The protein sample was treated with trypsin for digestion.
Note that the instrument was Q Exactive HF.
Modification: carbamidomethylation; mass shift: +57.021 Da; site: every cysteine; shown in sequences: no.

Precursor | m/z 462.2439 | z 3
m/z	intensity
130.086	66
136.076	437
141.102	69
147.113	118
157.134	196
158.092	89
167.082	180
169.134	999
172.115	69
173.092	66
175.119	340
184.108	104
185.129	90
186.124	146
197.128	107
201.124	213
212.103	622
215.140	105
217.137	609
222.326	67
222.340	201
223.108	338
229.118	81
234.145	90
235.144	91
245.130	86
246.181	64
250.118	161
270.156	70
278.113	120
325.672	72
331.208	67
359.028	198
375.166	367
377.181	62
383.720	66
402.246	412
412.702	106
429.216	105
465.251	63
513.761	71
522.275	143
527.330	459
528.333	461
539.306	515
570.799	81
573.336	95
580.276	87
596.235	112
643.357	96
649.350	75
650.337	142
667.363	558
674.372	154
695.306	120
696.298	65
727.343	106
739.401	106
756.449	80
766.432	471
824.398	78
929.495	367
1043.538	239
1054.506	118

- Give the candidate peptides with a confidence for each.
  IMPNYVQHGGLR [near certain]

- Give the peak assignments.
  217.137	a2
667.363	y6
539.306	y5
766.432	y7
136.076	Imm-Y
402.246	y4
929.495	y8
375.166	internal-PNY
175.119	y1
1043.538	y9
522.275	y9++
650.337	y6-NH3
158.092	y1-NH3
245.130	b2
570.799	y10++
325.672	y6-NH3++
513.761	y9-NH3++
270.156	y5++
383.720	y7++
465.251	y8++
377.181	internal-NYV

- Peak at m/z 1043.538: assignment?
  The m/z 1043.538 peak is y9, meaning the last 9 residues (NYVQHGGLR), charge 1+.

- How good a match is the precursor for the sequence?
  By calculation the m/z is 462.2433, which means an error of +1.2 ppm.

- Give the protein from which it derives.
  Peptidyl-prolyl cis-trans isomerase B (KK1_001861, A0A151SLL2), residues 166 to 177.